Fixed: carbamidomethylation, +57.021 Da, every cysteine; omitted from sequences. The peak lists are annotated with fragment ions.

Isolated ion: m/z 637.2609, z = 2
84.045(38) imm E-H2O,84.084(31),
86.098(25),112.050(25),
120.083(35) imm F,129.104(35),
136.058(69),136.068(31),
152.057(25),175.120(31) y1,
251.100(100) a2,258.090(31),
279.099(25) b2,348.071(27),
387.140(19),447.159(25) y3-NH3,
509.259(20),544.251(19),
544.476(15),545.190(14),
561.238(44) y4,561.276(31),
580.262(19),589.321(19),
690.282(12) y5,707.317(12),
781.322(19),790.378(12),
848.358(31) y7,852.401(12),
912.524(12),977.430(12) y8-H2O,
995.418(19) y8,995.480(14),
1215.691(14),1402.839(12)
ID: DYFTGEPCER
Probability correct: 0.99
Not ruled out: nothing close
Calculated monoisotopic mass: 1272.5081 Da
Share of listed intensity explained: 40%
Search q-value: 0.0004
Species: Bacillus subtilis
Measured neutral mass: 1272.507 Da
Stretches of unproven order: D1-Y2, T4-G5, P7-E9

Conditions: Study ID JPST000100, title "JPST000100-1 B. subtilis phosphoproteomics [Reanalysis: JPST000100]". Sample source (organism): Bacillus subtilis. Sample conditions: extract: phosphopeptide enrichment. Digestion: trypsin. Recorded on TripleTOF 5600.